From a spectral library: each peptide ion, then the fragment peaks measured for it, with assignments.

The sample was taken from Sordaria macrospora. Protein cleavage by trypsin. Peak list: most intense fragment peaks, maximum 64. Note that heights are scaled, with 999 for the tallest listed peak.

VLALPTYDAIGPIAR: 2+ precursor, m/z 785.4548
110.071	14	?
120.081	35	?
129.102	15	?
136.076	23	imm. Y
143.118	13	internal IG-CO
155.082	13	internal GP
157.134	25	internal LA-CO
169.134	13	?
171.113	23	internal IG
173.093	12	?
175.119	22	y1
181.097	11	internal PT-H2O
185.128	27	internal LA
185.165	103	a2
196.513	22	?
199.108	28	internal PT
212.103	19	?
213.160	307	b2
239.175	17	?
284.197	474	b3
298.212	13	internal LAL
301.790	12	?
301.834	12	?
344.161	11	?
369.286	49	a4
397.283	17	b4
456.292	26	y4
477.201	24	internal PTYD
513.314	85	y5
548.238	22	internal PTYDA
587.319	62	y11 2+
626.399	42	y6
661.321	19	internal PTYDAI
697.436	123	y7
812.459	77	y8
975.530	78	y9
1076.573	90	y10
1086.560	12	?
1155.611	46	y11-H2O
1173.625	999	y11
1174.611	52	?
1286.706	42	y12
1357.743	64	y13
Chance of being right: 99%

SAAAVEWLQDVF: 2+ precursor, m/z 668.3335
97.538	28	?
105.289	31	?
110.071	28	?
120.081	585	imm. F
126.441	29	?
126.463	31	?
126.485	57	?
126.495	33	?
126.512	24	?
131.082	67	a2
149.044	31	?
159.076	218	b2
159.091	70	imm. W
161.663	27	?
166.086	647	y1
166.607	29	?
167.055	130	?
179.941	40	?
185.092	35	?
187.107	221	internal DV-CO
215.103	107	internal DV
225.043	113	?
227.066	37	?
230.113	382	b3
239.095	92	?
242.150	136	internal LQ
244.092	181	internal QD
263.140	70	?
265.154	49	y2
283.140	121	b4-H2O
299.061	65	?
300.163	41	?
301.150	401	b4
343.159	64	internal QDV
355.066	108	?
357.176	245	internal LQD
359.028	999	?
372.224	37	a5
382.208	81	b5-H2O
400.218	140	b5
411.207	52	?
415.194	40	internal VEW
424.338	45	?
429.087	54	?
429.210	44	internal EWL
430.088	200	?
511.250	156	b6-H2O
529.260	182	b6
543.254	186	internal WLQD
642.326	52	?
654.293	80	?
657.151	48	?
670.349	71	?
672.289	70	?
697.331	57	b7-H2O
715.334	236	b7
828.419	87	b8
913.431	54	?
Chance of being right: 99%

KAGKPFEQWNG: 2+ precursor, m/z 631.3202
101.071	55	imm. Q
101.108	59	a1
120.081	46	imm. F
126.448	32	?
126.468	51	?
129.102	999	?
130.066	284	?
156.030	96	?
159.091	747	imm. W
170.062	31	?
173.056	252	y2-NH3
183.113	35	b2-NH3
186.124	218	internal GK
190.082	359	y2
196.723	157	?
200.139	90	b2
217.134	143	internal PF-CO
219.149	56	?
244.167	179	?
245.130	148	internal PF
257.161	128	b3
258.109	52	internal EQ
284.103	104	?
287.150	32	internal QW-CO
301.130	98	internal WN
315.144	36	internal QW
342.110	130	?
359.135	182	y3-NH3
374.171	184	internal PFE
376.162	130	y3
385.255	515	b4
388.227	48	?
450.244	38	?
486.209	36	y4-H2O
496.288	49	?
502.229	254	internal PFEQ
514.270	192	?
522.787	309	?
536.784	136	b9 2+
585.294	105	b10-NH3 2+
614.295	46	?
622.807	136	parent-NH3 2+
629.378	39	b6
660.327	45	?
688.312	108	internal PFEQW
758.405	190	?
772.385	57	?
780.298	36	?
802.337	61	?
823.183	43	?
860.354	153	y7-NH3
869.448	76	b8-NH3
877.388	231	y7
886.476	412	b8
899.449	37	?
930.448	37	?
944.456	136	?
983.470	41	?
1058.526	70	?
1062.486	147	y9
1072.553	187	b9
1077.024	45	?
1133.525	135	y10
1186.600	258	b10
Chance of being right: 99%